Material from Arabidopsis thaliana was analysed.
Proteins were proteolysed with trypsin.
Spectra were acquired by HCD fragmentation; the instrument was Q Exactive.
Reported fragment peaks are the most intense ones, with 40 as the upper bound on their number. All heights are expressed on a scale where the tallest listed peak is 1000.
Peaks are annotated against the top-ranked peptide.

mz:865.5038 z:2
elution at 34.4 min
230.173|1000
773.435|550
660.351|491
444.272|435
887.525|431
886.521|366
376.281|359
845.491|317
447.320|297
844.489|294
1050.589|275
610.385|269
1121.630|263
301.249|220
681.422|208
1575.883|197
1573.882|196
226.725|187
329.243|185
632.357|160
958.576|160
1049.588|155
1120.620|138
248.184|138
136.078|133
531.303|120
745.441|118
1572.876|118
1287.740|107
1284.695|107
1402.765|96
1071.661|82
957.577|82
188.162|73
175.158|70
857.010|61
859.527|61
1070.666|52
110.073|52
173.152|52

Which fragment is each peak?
{"376.281": "y1 +K(tmt)", "447.320": "y2 +A", "610.385": "y3 +Y", "681.422": "y4 +A", "844.489": "y5 +Y", "957.577": "y6 +I", "1070.666": "y7 +L", "329.243": "b1 +(tmt)-V", "444.272": "b2 +D", "531.303": "b3 +S", "660.351": "b4 +E", "773.435": "b5 +L", "886.521": "b6 +I", "1049.588": "b7 +Y", "1120.620": "b8 +A", "301.249": "a1", "632.357": "a4", "745.441": "a5", "136.078": "Imm-Y", "230.173": "cleaved tag", "845.491": "y5 13C"}

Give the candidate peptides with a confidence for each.
(tmt)-VDSELIYAYAK(tmt) (confident, 99%)

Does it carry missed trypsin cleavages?
The peptide contains none.